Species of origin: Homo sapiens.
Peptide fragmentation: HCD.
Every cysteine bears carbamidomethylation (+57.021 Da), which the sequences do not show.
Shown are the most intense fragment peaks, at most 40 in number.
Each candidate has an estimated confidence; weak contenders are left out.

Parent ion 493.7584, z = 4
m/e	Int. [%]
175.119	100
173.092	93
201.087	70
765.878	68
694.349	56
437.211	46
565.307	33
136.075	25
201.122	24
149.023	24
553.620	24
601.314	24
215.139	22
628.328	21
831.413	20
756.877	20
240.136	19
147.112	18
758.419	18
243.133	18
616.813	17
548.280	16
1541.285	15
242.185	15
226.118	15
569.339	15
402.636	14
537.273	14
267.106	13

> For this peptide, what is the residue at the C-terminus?
Arginine (R).

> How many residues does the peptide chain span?
It has 16 residues.

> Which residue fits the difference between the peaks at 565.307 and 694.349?
Gap: 129.042 | Match: glutamate (E) | Residue mass: 129.043

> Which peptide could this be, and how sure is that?
AELKEAEKELHEKFDR
ID confidence: very high

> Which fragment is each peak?
* 175.119 = y1+ +R
* 437.211 = y3+ +FD
* 565.307 = y4+ +K
* 694.349 = y5+ +E
* 831.413 = y6+ +H
* 537.273 = y8++ +EL
* 601.314 = y9++ +K
* 765.878 = y12++ +EAE
* 553.620 = y13+++ +K
* 201.087 = b2+ +AE
* 548.280 = y4-NH3+
* 756.877 = y12-H2O++
* 173.092 = a2+
* 215.139 = int. EL-CO
* 242.185 = int. LK
* 243.133 = int. EL
* 267.106 = int. HE

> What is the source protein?
Septin-6 (SEPTIN6, Q14141), residues 355 to 370.

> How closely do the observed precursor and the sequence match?
The calculated m/z is 493.7588, so the error is -0.8 ppm.

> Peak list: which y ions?
y1, y3, y4, y5, y6, y8, y9, y12 and y13.

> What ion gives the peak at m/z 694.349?
The ion y5+ gives the peak at m/z 694.349; it corresponds to the last 5 residues (EKFDR), charge 1+.